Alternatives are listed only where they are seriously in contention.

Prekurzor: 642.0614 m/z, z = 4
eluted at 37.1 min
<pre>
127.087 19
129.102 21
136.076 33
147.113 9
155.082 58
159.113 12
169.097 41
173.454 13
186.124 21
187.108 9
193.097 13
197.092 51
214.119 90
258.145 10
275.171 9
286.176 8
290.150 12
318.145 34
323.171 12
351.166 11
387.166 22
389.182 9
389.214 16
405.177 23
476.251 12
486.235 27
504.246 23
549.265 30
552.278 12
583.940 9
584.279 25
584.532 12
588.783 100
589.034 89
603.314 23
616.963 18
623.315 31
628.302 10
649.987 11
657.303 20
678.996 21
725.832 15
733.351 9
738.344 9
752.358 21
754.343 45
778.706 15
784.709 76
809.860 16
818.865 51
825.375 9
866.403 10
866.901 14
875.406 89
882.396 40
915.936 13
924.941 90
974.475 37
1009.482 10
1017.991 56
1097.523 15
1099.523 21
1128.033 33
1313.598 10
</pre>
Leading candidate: VNPGYSVVLEGHTDSKGSDAYNQK
Match confidence: high
Runners-up: none close
Mods: none
Precursor mass error: +0.9 ppm
Bonds covered: 20 of 23
From protein: Outer membrane peptidoglycan-binding protein (SMUL_2633, A0AA86ANZ5)
Protein positions: 258-281
Protein's organism: Sulfurospirillum multivorans
Observed mass: 2564.216 Da
Order taken from the database: V1-N2, T13-D14, S15-K16
Marked peaks:
ion	m/z
internal PG-CO	127.087
y1-H2O	129.102
imm Y	136.076
y1	147.113
internal PG	155.082
internal SV-CO	159.113
internal SV-H2O	169.097
a2	186.124
internal SV	187.108
b2-NH3	197.092
b2	214.119
y2-NH3	258.145
y2	275.171
internal SVV	286.176
internal PGY	318.145
b4-NH3	351.166
y3	389.214
internal PGYS	405.177
internal PGYSV	504.246
y10^2	549.265
y4	552.278
y16^3	583.940
y22^4	588.783
y22^4 M+1	589.034
internal PGYSVV	603.314
y17^3	616.963
y5	623.315
y18^3	649.987
y12^2	657.303
y19^3	678.996
y13^2	725.832
y20^3	733.351
y6	738.344
y21^3	752.358
y14^2	754.343
y22^3	784.709
y15-H2O^2	809.860
y15^2	818.865
y7	825.375
y16-H2O^2	866.403
y16-NH3^2	866.901
y16^2	875.406
y8	882.396
y17-H2O^2	915.936
y17^2	924.941
y18^2	974.475
y19-NH3^2	1009.482
y19^2	1017.991
y10	1097.523
y20^2	1099.523
y21^2	1128.033
y12	1313.598

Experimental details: Species listed for the study: Sulfurospirillum multivorans and Sulfurospirillum cavolei NBRC 109482. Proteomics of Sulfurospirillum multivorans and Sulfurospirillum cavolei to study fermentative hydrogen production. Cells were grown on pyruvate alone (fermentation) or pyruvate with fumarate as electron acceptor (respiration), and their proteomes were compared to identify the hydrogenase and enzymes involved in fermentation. Peptides were generated by digestion with trypsin. Which instrument and fragmentation? Orbitrap Fusion and HCD.